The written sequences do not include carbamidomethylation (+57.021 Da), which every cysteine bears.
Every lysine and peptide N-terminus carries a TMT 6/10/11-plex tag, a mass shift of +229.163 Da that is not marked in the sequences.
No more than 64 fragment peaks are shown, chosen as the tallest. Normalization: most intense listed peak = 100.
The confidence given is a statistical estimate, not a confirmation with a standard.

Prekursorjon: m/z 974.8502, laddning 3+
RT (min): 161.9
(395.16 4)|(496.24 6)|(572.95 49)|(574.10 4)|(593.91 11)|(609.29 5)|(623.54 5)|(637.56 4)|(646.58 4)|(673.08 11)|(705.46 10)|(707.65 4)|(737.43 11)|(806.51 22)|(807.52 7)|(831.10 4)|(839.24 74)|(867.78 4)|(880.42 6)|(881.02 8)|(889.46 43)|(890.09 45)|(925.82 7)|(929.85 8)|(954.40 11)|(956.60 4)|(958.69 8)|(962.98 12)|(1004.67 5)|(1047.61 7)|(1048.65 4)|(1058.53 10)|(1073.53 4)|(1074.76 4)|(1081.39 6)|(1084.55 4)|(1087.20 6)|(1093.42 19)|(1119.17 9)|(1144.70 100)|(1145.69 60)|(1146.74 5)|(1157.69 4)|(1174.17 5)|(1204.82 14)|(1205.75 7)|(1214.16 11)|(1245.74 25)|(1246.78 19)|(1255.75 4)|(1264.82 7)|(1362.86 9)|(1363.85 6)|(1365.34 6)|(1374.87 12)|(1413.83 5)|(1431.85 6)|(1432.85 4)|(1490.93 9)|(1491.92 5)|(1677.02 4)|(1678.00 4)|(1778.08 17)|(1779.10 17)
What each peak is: 395.16 = y3; 496.24 = y4; 609.29 = y5; 737.43 = y6; 1047.61 = y9; 1144.70 = y10; 572.95 = y10^2; 1245.74 = y11; 623.54 = y11^2; 1431.85 = y12; 705.46 = b4; 806.51 = b5; 1004.67 = b7; 1204.82 = b9; 1362.86 = b11; 1491.92 = b12; 1678.00 = b13; 839.24 = b13^2; 890.09 = b14^2; 1093.42 = b18^2; 1157.69 = b19^2; 1374.87 = b23^2; 1413.83 = y12-H2O; 881.02 = b14-H2O^2; 929.85 = b15-H2O^2; 1255.75 = b21-H2O^2; 1214.16 = b20^2 or y22-H2O^2; 1048.65 = y9 isotope; 1145.69 = y10 isotope; 1205.75 = b9 isotope; 1246.78 = y11 isotope; 1363.85 = b11 isotope; 1432.85 = y12 isotope
Top candidate: FTQVTPTSLSAQ[Deamidated]WTPPNVQLTGYR
Assignment confidence: low
Other candidates: FTQVTPTSLSAQWTPPNVQLTGYR at M+1 - low
The 1 Da shift has two readings: isotope or deamidation.

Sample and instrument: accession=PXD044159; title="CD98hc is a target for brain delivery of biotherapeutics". Sample organism: Homo sapiens. The enzyme used for digestion was trypsin. The instrument was Orbitrap Fusion, and the fragmentation method was CID. Fragments were measured at unit resolution, so match them within 0.5 m/z.